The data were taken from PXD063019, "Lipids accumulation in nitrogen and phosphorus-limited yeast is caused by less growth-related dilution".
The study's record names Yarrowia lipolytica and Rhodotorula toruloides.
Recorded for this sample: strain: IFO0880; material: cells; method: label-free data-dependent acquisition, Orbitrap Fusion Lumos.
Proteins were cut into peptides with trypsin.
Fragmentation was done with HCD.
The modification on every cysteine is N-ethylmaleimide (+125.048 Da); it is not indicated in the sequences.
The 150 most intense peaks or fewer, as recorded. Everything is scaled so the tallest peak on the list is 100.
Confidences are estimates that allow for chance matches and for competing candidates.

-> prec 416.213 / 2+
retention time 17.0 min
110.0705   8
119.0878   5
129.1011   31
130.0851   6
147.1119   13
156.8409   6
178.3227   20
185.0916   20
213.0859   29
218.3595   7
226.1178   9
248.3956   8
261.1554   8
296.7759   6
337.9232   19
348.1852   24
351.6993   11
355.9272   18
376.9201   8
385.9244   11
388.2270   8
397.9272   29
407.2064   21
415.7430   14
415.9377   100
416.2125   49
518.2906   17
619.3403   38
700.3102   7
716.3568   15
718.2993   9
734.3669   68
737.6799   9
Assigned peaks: {"147.11": "y1+ +K", "261.16": "y2+ +N", "348.19": "y3+ +S", "518.29": "y5+ +GI", "619.34": "y6+ +T", "734.37": "y7+ +D", "213.09": "b2+ +PD", "129.10": "y1-H2O+", "130.09": "y1-NH3+", "716.36": "y7-H2O+", "185.09": "a2+", "407.21": "prec-H2O++", "416.21": "prec++"}
Proposed sequence: PDTGISNK
Est. probability: 99%
Modifications: none | Explained intensity: 52% | Backbone bonds with an ion: 6 of 7 | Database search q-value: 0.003 | Termini: one end was not made by the enzyme | Order taken from the database: G4-I5